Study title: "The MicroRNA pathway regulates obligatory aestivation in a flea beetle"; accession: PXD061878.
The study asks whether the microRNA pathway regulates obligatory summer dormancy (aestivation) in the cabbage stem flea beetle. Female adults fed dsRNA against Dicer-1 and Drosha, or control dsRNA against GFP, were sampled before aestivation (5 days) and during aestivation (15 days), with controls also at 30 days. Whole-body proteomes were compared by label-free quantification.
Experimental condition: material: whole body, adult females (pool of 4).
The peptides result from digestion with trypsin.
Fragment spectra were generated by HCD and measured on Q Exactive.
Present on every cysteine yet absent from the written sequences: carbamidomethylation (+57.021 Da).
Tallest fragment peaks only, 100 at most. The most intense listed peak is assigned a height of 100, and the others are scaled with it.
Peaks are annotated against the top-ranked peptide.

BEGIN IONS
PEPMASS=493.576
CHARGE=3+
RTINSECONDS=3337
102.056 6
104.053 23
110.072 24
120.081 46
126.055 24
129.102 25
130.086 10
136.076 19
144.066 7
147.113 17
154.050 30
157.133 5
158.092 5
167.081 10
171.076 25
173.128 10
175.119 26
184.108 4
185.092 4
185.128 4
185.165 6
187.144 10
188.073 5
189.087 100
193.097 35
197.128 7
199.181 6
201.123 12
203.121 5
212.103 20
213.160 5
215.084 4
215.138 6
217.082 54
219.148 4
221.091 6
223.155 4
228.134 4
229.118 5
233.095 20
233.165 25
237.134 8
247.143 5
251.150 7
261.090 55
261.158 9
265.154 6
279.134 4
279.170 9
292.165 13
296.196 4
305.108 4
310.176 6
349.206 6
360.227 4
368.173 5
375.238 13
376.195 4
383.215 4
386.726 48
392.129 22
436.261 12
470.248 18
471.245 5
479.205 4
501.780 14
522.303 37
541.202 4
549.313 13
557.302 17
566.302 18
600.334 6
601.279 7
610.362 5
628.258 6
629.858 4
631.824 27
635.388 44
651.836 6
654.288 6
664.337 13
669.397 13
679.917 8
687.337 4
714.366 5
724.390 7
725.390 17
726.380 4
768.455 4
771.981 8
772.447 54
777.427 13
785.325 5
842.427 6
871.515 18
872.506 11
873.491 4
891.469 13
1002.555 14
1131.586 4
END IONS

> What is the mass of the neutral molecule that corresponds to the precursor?
By the relation M = (m/z − 1.00728) × 3, M is 1477.706 Da.

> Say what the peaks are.
175.119 = y1 +R; 375.238 = y3 +SL; 522.303 = y4 +F; 635.388 = y5 +L; 772.447 = y6 +H; 386.726 = y6++; 871.515 = y7 +V; 436.261 = y7++; 1002.555 = y8 +M; 501.780 = y8++; 566.302 = y9++ +E; 631.824 = y10++ +M; 217.082 = b2 +SE; 158.092 = y1-NH3; 557.302 = y9-H2O++; 687.337 = y11-H2O++; 189.087 = a2; 173.128 = internal SL-CO; 201.123 = internal SL; 223.155 = internal HL-CO; 233.095 = internal EM-CO; 233.165 = internal LF-CO; 237.134 = internal VH; 251.150 = internal HL; 261.090 = internal EM; 261.158 = internal LF; 368.173 = internal MVH; 392.129 = internal MEM; 102.056 = imm E; 104.053 = imm M; 110.072 = imm H; 120.081 = imm F

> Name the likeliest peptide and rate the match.
SEMEMVHLFSLR
Confidence: near certain

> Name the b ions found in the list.
b2.

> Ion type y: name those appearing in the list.
y1, y3, y4, y5, y6, y7, y8, y9 and y10.

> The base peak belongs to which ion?
The annotation at m/z 189.087 is a2, which stands for the first 2 residues (SE), charge 1+, minus CO.